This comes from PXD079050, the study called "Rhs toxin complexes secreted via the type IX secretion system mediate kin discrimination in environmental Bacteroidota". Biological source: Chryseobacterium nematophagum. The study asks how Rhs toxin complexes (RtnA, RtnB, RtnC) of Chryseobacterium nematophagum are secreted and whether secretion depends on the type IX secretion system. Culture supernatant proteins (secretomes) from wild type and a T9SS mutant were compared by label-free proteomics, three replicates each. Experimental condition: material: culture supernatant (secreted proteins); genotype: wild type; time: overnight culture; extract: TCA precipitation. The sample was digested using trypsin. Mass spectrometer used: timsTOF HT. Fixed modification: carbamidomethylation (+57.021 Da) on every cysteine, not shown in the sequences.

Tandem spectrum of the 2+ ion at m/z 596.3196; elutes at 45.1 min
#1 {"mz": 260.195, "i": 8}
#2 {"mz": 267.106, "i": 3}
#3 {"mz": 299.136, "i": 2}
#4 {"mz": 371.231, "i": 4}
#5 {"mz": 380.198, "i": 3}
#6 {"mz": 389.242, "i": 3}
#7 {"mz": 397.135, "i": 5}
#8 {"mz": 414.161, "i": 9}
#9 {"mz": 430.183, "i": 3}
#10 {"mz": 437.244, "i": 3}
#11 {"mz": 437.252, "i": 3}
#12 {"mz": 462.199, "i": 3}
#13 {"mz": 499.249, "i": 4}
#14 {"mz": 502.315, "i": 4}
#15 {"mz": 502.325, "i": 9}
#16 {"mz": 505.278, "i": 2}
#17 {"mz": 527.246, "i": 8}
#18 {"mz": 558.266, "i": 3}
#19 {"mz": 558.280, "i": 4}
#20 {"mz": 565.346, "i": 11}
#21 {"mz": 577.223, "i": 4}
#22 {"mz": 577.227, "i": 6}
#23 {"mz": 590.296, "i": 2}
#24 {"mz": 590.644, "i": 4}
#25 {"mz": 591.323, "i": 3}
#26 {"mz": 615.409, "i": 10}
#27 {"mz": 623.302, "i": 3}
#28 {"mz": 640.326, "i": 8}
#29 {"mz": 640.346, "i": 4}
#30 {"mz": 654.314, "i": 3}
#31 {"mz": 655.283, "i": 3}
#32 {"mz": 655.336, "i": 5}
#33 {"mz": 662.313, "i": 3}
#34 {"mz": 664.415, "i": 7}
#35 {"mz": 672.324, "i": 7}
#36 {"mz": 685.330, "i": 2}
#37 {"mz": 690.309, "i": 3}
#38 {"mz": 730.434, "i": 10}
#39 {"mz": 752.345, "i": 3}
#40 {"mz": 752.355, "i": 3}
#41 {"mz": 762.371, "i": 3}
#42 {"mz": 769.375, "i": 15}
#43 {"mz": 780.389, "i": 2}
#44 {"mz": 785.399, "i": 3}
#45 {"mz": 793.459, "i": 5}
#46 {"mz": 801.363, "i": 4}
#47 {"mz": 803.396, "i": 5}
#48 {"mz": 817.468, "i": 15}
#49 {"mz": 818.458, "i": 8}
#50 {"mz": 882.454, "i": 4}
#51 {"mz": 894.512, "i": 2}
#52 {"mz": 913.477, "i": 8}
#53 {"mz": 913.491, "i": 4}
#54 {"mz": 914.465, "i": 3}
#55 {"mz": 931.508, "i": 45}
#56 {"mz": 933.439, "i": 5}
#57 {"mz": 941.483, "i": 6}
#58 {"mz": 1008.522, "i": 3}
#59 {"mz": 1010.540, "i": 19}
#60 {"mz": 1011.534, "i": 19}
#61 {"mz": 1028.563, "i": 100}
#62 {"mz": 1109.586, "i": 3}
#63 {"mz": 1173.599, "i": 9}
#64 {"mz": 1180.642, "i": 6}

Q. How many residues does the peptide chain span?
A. 10 amino acid residues.

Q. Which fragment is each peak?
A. 260.195 -> y2 +IK | 389.242 -> y3 +E | 502.325 -> y4 +L | 615.409 -> y5 +I | 730.434 -> y6 +D | 817.468 -> y7 +S | 931.508 -> y8 +N | 1028.563 -> y9 +P | 462.199 -> b4 | 577.227 -> b5 +D | 690.309 -> b6 +I | 803.396 -> b7 +L | 371.231 -> y3-H2O | 1011.534 -> y9-NH3 | 662.313 -> a6 | 299.136 -> internal-PNS | 414.161 -> internal-PNSD | 527.246 -> internal-PNSDI

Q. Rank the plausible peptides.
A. YPNSDILEIK - secure, 99%